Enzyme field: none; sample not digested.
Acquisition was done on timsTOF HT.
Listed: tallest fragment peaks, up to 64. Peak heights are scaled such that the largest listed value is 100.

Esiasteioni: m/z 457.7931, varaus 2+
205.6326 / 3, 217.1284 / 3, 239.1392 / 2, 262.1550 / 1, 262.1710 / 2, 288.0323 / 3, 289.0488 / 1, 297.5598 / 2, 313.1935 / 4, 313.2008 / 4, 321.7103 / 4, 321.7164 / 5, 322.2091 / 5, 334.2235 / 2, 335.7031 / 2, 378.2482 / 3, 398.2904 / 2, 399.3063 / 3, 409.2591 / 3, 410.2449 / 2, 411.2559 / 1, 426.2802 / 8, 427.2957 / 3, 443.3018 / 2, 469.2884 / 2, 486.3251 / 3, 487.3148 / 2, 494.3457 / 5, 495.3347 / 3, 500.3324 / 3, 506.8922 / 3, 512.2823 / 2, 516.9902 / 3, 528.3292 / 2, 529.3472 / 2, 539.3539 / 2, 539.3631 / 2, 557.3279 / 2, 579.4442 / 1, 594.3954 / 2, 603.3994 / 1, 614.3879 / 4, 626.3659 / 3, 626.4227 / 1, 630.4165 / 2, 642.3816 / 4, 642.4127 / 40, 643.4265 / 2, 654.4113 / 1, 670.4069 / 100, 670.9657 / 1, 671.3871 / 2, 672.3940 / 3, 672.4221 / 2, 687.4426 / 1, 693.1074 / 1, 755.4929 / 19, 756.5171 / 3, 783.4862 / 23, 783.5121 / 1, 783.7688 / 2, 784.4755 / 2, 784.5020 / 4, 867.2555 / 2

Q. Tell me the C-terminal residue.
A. It is leucine or isoleucine (L/I).

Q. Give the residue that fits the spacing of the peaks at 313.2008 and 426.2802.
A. A residue mass of 113.0841, that of leucine or isoleucine (L/I), matches the observed gap of 113.0794.

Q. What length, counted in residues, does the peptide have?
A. The peptide is 8 residues long.

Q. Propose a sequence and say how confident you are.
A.
1. GVRIPFLL 90%

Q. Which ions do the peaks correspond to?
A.
- 670.41: b6
- 783.49: b7
- 755.49: a7
- 426.28: b4
- 313.20: b3
- 409.26: b4-NH3
- 335.70: b6 2+
- 262.17: b5 2+

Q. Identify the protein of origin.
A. Trifunctional enzyme subunit beta, mitochondrial (Hadhb, Q99JY0), residues 60 to 67.

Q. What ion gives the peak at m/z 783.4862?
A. The peak at m/z 783.4862 is the ion b7, which here means the first 7 residues (GVRIPFL), charge 1+.